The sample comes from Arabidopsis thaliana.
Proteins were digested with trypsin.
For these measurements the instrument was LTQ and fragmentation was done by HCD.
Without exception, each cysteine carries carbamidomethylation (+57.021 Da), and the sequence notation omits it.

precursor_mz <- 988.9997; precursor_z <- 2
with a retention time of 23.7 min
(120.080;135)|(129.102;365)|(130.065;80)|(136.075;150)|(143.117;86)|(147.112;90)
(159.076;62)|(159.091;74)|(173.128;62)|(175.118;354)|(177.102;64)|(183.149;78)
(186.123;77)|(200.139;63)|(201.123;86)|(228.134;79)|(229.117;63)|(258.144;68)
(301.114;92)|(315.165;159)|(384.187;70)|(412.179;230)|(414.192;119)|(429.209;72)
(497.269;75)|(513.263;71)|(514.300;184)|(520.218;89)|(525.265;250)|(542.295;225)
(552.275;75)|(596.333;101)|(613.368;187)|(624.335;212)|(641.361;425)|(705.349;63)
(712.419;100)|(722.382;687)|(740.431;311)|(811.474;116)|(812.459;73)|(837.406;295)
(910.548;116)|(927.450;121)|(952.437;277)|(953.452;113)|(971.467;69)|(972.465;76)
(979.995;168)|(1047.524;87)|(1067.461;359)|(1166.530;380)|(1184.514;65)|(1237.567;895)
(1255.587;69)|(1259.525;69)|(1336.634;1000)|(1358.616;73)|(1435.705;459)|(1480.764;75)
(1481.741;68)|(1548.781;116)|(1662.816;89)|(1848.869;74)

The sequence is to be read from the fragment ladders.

The precursor, m/z 988.9997 with charge state 2+, has neutral mass 1975.985 Da.

y fragments, read from the C-terminus, starting with one water and one proton (19.018):
y1 175.118: +156.100 = R
y ion 552.275: +377.157 = a gap of unknown composition
y ion 722.382: +170.107 = possibly A + V, or G + L/I (order not shown)
y ion 837.406: +115.024 = D
y ion 952.437: +115.031 = D
y ion 1067.461: +115.024 = D
y ion 1166.530: +99.069 = V
y ion 1237.567: +71.037 = A
y ion 1336.634: +99.067 = V
y ion 1435.705: +99.071 = V
y ion 1548.781: +113.076 = L/I
y ion 1662.816: +114.035 = N
y ion 1848.869: +186.053 = possibly A + D, or E + G (order not shown)
Delta mass, final y ion to intact peptide (MH+): 128.12 = K

b series | from N-terminus | start H+ (1.007):
b2 186.123: +185.116 = possibly G + K (order not shown)
b3 315.165: +129.042 = E
b4 429.209: +114.044 = N
b5 542.295: +113.086 = L/I
b6 641.361: +99.066 = V
b7 740.431: +99.070 = V
b8 811.474: +71.043 = A

Between the cleavages of b 186.123 and y 1848.869, by the precursor mass: 56.99 = G

These steps get as far as KGENLVVAVDDD[gap 170.107][gap 377.157]R, leaving the gaps open. Any L could be I.

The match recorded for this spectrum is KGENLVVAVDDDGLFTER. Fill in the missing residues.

Gap 170.107 -> GL (170.106)
Gap 377.157 -> FTE (377.159)
Whole peptide: calculated 1975.985 Da, measured 1975.985.

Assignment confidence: 0.99
Assignments:
120.080 F immonium
175.118 y(1)
186.123 b(2)
200.139 internal NL-CO
228.134 internal NL
301.114 internal GEN
315.165 b(3)
412.179 b(4)-NH3
429.209 b(4)
514.300 a(5)
525.265 b(5)-NH3
542.295 b(5)
552.275 y(4)
613.368 a(6)
624.335 b(6)-NH3
641.361 b(6)
705.349 y(6)-NH3
722.382 y(6)
740.431 b(7)
811.474 b(8)
837.406 y(7)
952.437 y(8)
979.995 parent-H2O++
1067.461 y(9)
1166.530 y(10)
1237.567 y(11)
1336.634 y(12)
1435.705 y(13)
1548.781 y(14)
1662.816 y(15)
1848.869 y(17)